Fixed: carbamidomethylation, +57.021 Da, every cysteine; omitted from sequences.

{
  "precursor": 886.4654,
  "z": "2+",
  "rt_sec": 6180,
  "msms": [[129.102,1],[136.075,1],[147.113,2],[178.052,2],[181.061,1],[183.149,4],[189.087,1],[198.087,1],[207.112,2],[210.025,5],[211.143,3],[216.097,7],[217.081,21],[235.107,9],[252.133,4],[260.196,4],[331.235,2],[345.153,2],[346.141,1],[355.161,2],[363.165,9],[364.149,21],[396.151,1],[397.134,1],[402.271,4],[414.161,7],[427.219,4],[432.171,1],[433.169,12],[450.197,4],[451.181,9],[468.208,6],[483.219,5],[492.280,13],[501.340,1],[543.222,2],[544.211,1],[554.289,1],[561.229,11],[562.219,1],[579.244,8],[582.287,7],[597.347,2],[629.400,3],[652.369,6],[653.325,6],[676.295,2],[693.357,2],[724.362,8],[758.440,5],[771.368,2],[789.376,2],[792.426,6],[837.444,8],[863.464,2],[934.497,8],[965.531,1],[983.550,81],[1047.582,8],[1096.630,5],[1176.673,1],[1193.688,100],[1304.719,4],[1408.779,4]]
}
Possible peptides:
1. TDFSQPLPGAEQVAALK	99%
Monoisotopic mass: 1770.9152 Da
Precursor error: +0.6 ppm
Intensity explained: 81%
From protein: Putative aliphatic sulfonates-binding protein (PA3449, Q9HYF7)
Protein positions: 272-288
Species: Pseudomonas aeruginosa
Stretches of unproven order: T1-D2, P8-A10
Annotated peaks: [(1193.688, "y12"), (983.550, "y10"), (364.149, "b3"), (217.081, "b2"), (492.280, "y10²⁺"), (433.169, "b4-H2O"), (561.229, "b5-H2O"), (235.107, "internal FS"), (363.165, "internal FSQ"), (451.181, "b4"), (579.244, "b5"), (216.097, "internal SQ"), (582.287, "internal PGAEQV"), (652.369, "y13-H2O²⁺"), (483.219, "internal PGAEQ"), (758.440, "y7"), (1096.630, "y11"), (1304.719, "y13-NH3"), (402.271, "y4"), (183.149, "internal PL-CO"), (1408.779, "y14"), (260.196, "y2"), (629.400, "y6"), (211.143, "internal PL"), (147.113, "y1"), (355.161, "internal PGAE"), (771.368, "b7-H2O"), (345.153, "internal FSQ-H2O"), (597.347, "y12²⁺"), (207.112, "internal FS-CO"), (676.295, "b6"), (331.235, "y3"), (789.376, "b7"), (346.141, "b3-H2O"), (198.087, "internal SQ-H2O"), (562.219, "b5-NH3"), (965.531, "y10-H2O"), (1176.673, "y12-NH3"), (129.102, "y1-H2O"), (501.340, "y5"), (189.087, "a2")]

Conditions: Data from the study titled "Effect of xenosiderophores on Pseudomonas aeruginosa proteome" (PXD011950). Organism(s): Pseudomonas aeruginosa PAO1. Sample details: strain: PAO1; material: cell lysate; medium: iron-starvation medium. The sample was digested using trypsin. The data come from Q Exactive.